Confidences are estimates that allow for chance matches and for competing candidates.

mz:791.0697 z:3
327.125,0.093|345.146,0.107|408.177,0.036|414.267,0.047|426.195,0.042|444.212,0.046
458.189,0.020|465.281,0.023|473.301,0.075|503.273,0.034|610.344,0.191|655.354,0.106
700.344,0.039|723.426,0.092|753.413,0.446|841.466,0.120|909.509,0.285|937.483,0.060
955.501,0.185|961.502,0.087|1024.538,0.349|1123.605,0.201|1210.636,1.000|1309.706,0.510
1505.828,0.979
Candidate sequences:
1. STSSVSTSEPVVSVDWLHANLR (confidence 90%)
PTMs: none | Bonds covered: 9 of 21 | Observed mass: 2370.187 Da | Order not shown by the fragments: S1-V5, S6-E9, P10-V11, H18-R22
Fragment annotation:
327.125,0.093 ?|345.146,0.107 b4-H2O|408.177,0.036 ?|414.267,0.047 ?|426.195,0.042 ?|444.212,0.046 b5-H2O
458.189,0.020 ?|465.281,0.023 ?|473.301,0.075 ?|503.273,0.034 ?|610.344,0.191 y5|655.354,0.106 y11^2+
700.344,0.039 ?|723.426,0.092 y6|753.413,0.446 y13^2+|841.466,0.120 ?|909.509,0.285 y7|937.483,0.060 ?
955.501,0.185 y17^2+|961.502,0.087 ?|1024.538,0.349 y8|1123.605,0.201 y9|1210.636,1.000 y10|1309.706,0.510 y11
1505.828,0.979 y13

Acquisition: organism=Arabidopsis thaliana. The protein sample was treated with trypsin for digestion. Mass spectrometer used: Q Exactive.